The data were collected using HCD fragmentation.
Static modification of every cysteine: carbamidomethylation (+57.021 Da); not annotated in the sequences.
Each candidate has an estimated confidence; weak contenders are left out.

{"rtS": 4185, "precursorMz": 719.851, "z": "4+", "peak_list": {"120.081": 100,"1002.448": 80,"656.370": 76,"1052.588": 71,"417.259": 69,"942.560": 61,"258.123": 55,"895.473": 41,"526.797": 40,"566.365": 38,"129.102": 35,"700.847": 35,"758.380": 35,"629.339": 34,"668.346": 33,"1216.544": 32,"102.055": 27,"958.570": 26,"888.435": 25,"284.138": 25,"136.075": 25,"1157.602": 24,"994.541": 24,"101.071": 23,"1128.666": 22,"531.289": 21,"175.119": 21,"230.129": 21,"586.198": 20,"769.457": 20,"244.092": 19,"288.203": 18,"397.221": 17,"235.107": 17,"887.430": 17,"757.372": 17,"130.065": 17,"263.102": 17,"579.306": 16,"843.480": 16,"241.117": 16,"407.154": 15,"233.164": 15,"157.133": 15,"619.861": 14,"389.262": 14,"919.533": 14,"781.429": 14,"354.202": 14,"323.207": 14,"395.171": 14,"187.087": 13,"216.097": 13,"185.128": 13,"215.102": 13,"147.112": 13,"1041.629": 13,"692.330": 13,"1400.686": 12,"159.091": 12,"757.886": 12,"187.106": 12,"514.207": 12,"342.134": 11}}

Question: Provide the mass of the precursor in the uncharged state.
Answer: It comes to 2875.375 Da, via (m/z − 1.00728) × 4.

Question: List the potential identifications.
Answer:
1) RFLPDEEDVDFINEYVNLHNELR (99%)

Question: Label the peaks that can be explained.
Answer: 102.055 is E immonium; 120.081 is F immonium; 136.075 is Y immonium; 175.119 is y1; 187.106 is int(DV-CO); 215.102 is int(DV); 216.097 is int(NE-CO); 235.107 is int(DF-CO); 244.092 is int(NE); 263.102 is int(DF); 288.203 is y2; 389.262 is a3; 407.154 is int(NEY); 417.259 is b3; 531.289 is y4; 579.306 is y9++; 586.198 is int(PDEED); 629.339 is b5; 668.346 is y5; 692.330 is y11-NH3++; 700.847 is y11++; 758.380 is b6; 781.429 is y6; 887.430 is b7; 888.435 is y14++; 895.473 is y7; 994.541 is y8; 1002.448 is b8; 1157.602 is y9; 1216.544 is b10; 1400.686 is y11

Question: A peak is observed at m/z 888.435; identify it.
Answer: Ion: y14++. m/z: 888.435. Corresponds to the last 14 residues (DFINEYVNLHNELR), charge 2+.

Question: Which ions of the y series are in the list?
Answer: y1, y2, y4, y5, y6, y7, y8, y9, y11 and y14.